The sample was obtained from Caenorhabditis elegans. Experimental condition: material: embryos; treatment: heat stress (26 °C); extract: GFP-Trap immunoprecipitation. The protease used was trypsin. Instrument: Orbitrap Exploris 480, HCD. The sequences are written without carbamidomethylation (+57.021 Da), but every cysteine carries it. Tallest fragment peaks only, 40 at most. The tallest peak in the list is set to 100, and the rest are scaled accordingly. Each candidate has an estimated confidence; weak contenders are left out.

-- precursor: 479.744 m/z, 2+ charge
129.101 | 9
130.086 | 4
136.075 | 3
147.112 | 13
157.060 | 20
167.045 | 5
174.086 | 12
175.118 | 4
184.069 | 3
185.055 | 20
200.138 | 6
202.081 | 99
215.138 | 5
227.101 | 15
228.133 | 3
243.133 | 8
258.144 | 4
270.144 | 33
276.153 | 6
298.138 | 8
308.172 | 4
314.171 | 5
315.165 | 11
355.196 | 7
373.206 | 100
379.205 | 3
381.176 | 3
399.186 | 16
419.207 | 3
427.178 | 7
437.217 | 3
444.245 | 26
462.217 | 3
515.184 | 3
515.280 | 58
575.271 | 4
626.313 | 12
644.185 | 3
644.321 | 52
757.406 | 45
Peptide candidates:
* SNLEAAPEK, probability 0.99
Modifications: none
Elemental formula: C40H67N11O16
Monoisotopic mass: 957.4767 Da
Backbone bonds with an ion: 7 of 8
Taxon: Caenorhabditis elegans
Precursor neutral mass: 957.473 Da
Order not fixed by the main ion series: S1-N2
Peak labels:
  129.101 y1-H2O
  130.086 y1-NH3
  147.112 y1
  174.086 a2
  184.069 b2-H2O
  185.055 b2-NH3
  200.138 int NL-CO
  202.081 b2
  215.138 int LE-CO
  227.101 int PE
  228.133 int NL
  243.133 int LE
  258.144 y5(2+)
  276.153 y2
  298.138 b3-NH3
  314.171 int LEA
  315.165 b3
  355.196 y3-H2O
  373.206 y3
  379.205 y7(2+)
  427.178 b4-NH3
  444.245 y4
  515.280 y5
  626.313 y6-H2O
  644.321 y6
  757.406 y7